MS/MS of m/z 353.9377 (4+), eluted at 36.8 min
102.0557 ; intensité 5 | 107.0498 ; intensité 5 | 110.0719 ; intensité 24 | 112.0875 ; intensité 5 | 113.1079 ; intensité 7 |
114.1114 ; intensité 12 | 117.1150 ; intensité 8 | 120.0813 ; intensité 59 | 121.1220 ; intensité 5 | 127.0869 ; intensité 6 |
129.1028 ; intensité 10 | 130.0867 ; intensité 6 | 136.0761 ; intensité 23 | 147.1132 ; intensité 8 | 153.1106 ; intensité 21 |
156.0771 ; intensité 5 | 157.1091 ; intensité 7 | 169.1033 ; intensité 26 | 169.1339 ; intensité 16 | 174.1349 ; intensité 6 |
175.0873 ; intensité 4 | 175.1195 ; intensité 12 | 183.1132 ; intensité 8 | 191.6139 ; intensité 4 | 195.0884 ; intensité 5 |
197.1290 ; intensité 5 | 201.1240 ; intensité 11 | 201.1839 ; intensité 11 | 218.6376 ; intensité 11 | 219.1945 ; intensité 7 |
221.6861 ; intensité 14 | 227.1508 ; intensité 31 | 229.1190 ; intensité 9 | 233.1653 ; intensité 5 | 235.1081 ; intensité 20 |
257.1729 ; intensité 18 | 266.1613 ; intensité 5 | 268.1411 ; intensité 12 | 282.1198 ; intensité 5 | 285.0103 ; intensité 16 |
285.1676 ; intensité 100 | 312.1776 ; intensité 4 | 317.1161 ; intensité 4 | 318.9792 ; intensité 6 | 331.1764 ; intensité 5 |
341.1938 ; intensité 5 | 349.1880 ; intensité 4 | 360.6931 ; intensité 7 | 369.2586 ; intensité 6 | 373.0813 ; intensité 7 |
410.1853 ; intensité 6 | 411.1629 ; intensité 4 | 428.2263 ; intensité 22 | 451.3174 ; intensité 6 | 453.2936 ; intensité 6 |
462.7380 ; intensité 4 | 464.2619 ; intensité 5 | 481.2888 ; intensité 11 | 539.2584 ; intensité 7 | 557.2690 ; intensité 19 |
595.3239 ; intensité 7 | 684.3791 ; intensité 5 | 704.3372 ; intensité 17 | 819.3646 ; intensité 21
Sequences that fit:
1. RQPVLDFESGHK: 99%
Calculated mass: 1411.7208 Da | Mass error: +0.6 ppm | Intensity explained: 56% | Bonds covered: 9 of 11 | Residues the ladder does not order: R1-Q2, G10-H11
Annotated peaks: imm. E = 102.0557, imm. H = 110.0719, imm. R-17 = 112.0875, imm. F = 120.0813, y1-18 = 129.1028, y1-17 = 130.0867, y1 = 147.1132, internal-PV-28 = 169.1339, b3^2+ = 191.6139, internal-GH = 195.0884, internal-PV = 197.1290, internal-LD-28 = 201.1240, internal-LD = 229.1190, a2 = 257.1729, y2-18 = 266.1613, b2-17 = 268.1411, internal-SGH = 282.1198, b2 = 285.1676, y3 = 341.1938, y7^2+ = 410.1853, internal-ESGH = 411.1629, y4 = 428.2263, a4 = 453.2936, b4-17 = 464.2619, b4 = 481.2888, y5-18 = 539.2584, y5 = 557.2690, y6 = 704.3372, y7 = 819.3646

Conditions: The sample under study is from Homo sapiens. Sample conditions: material: kidney tissue; method: LC-MS/MS, Q Exactive HF. The proteins were cleaved with trypsin. Note that fragmentation was by HCD.